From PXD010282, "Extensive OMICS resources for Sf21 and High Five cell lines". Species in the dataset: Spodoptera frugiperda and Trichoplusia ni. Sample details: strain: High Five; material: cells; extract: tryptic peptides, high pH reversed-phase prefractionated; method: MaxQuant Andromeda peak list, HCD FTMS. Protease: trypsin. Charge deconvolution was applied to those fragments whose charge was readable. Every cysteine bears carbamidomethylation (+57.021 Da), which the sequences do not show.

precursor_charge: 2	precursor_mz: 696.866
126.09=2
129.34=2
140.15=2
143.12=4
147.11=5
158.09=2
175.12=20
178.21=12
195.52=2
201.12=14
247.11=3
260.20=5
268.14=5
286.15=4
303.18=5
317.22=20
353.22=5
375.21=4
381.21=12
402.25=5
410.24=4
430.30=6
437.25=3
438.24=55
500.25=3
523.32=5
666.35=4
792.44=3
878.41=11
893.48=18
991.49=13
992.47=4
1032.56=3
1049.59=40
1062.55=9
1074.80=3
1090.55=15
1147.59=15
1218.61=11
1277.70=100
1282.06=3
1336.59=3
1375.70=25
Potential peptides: {"DLDRTNYIVQR": "near certain"}
PTMs: none | Elemental formula: C59H97N19O20 | Species: Trichoplusia ni | Residues whose order the peaks leave open: L2-D3, N6-Y7
Assigned peaks: 175.12 -> y1+; 303.18 -> y2+; 402.25 -> y3+; 792.44 -> y6+; 893.48 -> y7+; 1049.59 -> y8+; 1277.70 -> y10+; 500.25 -> b4+; 878.41 -> b7+; 991.49 -> b8+; 1090.55 -> b9+; 1218.61 -> b10+; 158.09 -> y1-NH3+; 286.15 -> y2-NH3+; 438.24 -> y7-H2O++; 1032.56 -> y8-NH3+; 1147.59 -> y9-NH3+; 201.12 -> a2+; 1062.55 -> a9+